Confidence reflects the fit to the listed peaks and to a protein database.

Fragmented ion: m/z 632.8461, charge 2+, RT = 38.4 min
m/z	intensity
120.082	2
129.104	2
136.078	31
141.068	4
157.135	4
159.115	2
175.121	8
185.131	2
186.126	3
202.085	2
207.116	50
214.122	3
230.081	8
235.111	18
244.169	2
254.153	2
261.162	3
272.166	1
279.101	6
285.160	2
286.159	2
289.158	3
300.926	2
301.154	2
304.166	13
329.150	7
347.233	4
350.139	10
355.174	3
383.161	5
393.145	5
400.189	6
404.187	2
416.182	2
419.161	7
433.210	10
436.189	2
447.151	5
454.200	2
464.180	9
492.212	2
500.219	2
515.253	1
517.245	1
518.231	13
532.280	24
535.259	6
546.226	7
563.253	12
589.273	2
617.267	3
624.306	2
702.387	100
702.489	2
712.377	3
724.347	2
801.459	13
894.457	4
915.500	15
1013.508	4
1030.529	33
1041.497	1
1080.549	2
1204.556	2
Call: ALSVAVYNHYK, 0.60
Measured neutral mass: 1263.678 Da
Annotated peaks: 724.347 y5 | 894.457 y7 | 1080.549 y9 | 185.131 b2 | 272.166 b3 | 129.104 y1-H2O | 532.280 y9-NH3(2+) | 254.153 b3-H2O | 157.135 a2 | 244.169 a3 | 136.078 imm Y
Likely co-fragmented peptide: AYDNVAVVEER (2+), giving 175.121 y1 | 235.111 b2 | 304.166 y2 | 350.139 b3 | 433.210 y3 | 464.180 b4 | 563.253 b5 | 702.387 y6 | 801.459 y7 | 915.500 y8 | 1030.529 y9

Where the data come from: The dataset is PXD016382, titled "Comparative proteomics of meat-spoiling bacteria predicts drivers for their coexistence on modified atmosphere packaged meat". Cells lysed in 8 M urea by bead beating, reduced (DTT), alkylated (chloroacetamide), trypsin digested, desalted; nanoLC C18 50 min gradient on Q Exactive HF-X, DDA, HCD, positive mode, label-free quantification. Conditions of this sample: material: bacterial cells; medium: meat simulation medium; time: exponential growth phase. Digested with trypsin. Recorded with HCD fragmentation (instrument: Q Exactive HF-X).